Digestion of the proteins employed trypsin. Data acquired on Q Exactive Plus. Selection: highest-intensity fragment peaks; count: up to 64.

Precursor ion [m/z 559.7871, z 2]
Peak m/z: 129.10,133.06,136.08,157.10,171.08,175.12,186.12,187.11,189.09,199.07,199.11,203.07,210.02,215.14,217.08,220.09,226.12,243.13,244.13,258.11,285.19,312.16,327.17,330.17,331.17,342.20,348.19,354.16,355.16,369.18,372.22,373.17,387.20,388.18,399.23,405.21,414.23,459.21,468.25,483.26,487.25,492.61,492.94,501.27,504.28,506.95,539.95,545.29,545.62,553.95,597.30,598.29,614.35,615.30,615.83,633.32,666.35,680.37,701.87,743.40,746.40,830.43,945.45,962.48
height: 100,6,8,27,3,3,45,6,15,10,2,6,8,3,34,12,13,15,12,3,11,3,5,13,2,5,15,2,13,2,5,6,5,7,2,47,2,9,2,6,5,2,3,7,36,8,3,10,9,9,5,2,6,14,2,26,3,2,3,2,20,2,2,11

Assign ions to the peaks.
y1 = 133.06; y2 = 220.09; y3 = 348.19; y4 = 405.21; y5 = 504.28; y6 = 633.32; y7 = 746.40; y9 = 962.48; b2 = 157.10; b3 = 244.13; b4 = 373.17; b6 = 615.30; y2-NH3 = 203.07; y4-H2O = 387.20; y4-NH3 = 388.18; y5-NH3 = 487.25; y9-NH3 = 945.45; b3-H2O = 226.12; b4-H2O = 355.16; b5-H2O = 468.25; a2 = 129.10; int. GK = 186.12; int. VS = 187.11; int. SE-CO = 189.09; int. SE-H2O = 199.07; int. EL-CO = 215.14; int. SE = 217.08; int. EL = 243.13; int. VGK = 285.19; int. SEL-H2O = 312.16; int. SEL = 330.17; int. LEV = 342.20; int. VGKS = 372.22; int. LEVG = 399.23; int. EVGK = 414.23; int. SELE = 459.21

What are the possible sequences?
GVSELEVGKSN
Confidence: confident, 99%
Alternatives: none in contention